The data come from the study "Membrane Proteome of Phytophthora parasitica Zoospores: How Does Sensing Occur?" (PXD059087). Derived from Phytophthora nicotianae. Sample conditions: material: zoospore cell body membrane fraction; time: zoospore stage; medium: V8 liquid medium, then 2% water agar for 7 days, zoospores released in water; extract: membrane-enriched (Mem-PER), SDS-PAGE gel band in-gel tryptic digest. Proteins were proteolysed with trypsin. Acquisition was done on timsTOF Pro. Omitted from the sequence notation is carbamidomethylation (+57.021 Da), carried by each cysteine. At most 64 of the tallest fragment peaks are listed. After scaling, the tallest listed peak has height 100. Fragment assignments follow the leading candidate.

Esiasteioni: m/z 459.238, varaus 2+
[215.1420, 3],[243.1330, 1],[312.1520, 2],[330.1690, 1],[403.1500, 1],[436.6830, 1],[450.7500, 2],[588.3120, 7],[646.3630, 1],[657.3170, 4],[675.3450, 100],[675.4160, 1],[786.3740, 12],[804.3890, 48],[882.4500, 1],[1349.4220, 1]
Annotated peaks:
- y5+, 588.3120
- y6+, 675.3450
- y7+, 804.3890
- b2+, 243.1330
- b3+, 330.1690
- y7-H2O+, 786.3740
- a2+, 215.1420
- internal-ESEG, 403.1500
Best candidate: LESEGLNR (0.80)